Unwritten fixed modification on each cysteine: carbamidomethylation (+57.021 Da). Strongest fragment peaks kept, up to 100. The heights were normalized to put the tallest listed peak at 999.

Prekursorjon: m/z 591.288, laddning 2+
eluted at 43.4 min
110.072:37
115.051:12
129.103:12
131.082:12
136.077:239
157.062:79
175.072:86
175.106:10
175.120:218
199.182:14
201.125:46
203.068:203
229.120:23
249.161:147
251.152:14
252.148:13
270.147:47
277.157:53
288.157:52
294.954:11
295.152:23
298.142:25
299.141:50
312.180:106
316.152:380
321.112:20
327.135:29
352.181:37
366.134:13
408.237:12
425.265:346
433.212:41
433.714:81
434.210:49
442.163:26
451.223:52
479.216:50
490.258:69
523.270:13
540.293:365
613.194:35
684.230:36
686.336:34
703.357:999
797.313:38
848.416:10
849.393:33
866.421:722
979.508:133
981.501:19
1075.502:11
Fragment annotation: y1 at 175.120, y2 at 312.180, y3 at 425.265, y4 at 540.293, y5 at 703.357, y5^2+ at 352.181, y6 at 866.421, y6^2+ at 433.714, y7 at 979.508, y7^2+ at 490.258, b2 at 203.068, b3 at 316.152, b4 at 479.216, y2-NH3 at 295.152, y3-NH3 at 408.237, y4-NH3 at 523.270, y5-NH3 at 686.336, y6-H2O at 848.416, y6-NH3 at 849.393, b3-H2O at 298.142, a2 at 175.072, a3 at 288.157, a4 at 451.223, internal DL-CO at 201.125, internal DL at 229.120, internal LY-CO at 249.161, internal IH at 251.152, internal LY at 277.157, internal YY-CO at 299.141, internal YY at 327.135, internal YYD at 442.163, imm. H at 110.072, imm. Y at 136.077
Candidates:
1. SDLYYDIHR 99%
Modifications: none
Molecular formula: C53H76N14O17
Cleavages seen: 7 of 8
Source protein: Dedicator of cytokinesis protein 10 (DOCK10, Q96BY6)
Precursor neutral mass: 1180.561 Da

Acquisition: The sample under study is from Homo sapiens. MS/MS fragmentation: HCD.